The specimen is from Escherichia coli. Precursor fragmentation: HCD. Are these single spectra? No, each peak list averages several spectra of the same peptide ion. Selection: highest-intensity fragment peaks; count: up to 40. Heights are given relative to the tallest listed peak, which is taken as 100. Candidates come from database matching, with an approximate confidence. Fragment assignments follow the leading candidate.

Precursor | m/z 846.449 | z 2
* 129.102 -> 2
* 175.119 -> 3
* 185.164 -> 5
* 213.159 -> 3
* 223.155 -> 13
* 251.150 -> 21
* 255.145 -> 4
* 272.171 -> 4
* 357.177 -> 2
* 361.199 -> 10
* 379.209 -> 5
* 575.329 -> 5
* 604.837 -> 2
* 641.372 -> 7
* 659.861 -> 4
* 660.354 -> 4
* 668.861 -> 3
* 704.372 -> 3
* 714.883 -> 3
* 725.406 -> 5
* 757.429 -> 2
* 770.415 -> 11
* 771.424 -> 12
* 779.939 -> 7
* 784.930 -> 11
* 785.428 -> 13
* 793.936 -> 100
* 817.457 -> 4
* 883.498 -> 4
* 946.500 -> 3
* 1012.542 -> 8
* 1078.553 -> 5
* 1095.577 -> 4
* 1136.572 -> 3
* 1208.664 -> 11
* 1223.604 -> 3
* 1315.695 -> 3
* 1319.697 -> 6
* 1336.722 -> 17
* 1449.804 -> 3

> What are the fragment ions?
{"175.119": "y1", "223.155": "a2", "251.150": "b2", "255.145": "y2-NH3", "272.171": "y2", "361.199": "b3-H2O", "379.209": "b3", "641.372": "y6", "770.415": "y7", "883.498": "y8", "1012.542": "y9"}

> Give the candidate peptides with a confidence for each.
HLQIM[Carbamidomethyl]ELEGAQLPR (confidence 99%)

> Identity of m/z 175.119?
m/z 175.119 is due to y1, that is, the last residue (R), charge 1+.